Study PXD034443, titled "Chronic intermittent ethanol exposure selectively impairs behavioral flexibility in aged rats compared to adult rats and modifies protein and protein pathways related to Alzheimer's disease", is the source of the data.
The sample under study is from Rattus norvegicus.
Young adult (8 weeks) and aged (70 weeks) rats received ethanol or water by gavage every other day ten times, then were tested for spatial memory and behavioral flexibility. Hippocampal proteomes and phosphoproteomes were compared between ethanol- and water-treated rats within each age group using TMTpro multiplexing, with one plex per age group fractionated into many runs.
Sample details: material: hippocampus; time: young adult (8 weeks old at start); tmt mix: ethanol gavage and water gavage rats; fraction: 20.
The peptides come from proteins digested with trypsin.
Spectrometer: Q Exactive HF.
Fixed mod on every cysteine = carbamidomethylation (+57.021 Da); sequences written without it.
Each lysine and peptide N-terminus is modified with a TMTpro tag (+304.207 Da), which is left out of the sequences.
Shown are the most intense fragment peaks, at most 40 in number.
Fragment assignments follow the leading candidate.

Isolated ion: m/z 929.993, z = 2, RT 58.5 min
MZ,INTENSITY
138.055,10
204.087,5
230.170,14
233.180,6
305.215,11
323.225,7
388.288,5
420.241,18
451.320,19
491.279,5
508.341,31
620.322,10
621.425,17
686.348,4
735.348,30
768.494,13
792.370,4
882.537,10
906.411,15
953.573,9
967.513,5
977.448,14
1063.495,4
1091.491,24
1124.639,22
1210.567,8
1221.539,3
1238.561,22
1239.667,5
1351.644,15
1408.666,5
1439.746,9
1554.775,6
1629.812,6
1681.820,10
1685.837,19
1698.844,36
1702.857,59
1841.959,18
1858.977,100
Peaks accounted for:
305.215	tag ion
420.241	b1
451.320	y1
491.279	b2
508.341	y2
620.322	b3
621.425	y3
735.348	b4
768.494	y4
792.370	b5
882.537	y5
906.411	b6
953.573	y6
977.448	b7
1063.495	a8
1091.491	b8
1124.639	y8
1210.567	a9
1221.539	b9-NH3
1238.561	b9
1239.667	y9
1351.644	b10
1408.666	b11
1439.746	y11
1858.977	p
Candidate: DAEDGNANFLGK [99%]
Intensity explained: 67% | Bonds covered: 11 of 11 | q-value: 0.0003 | Neutral mass: 1857.971 Da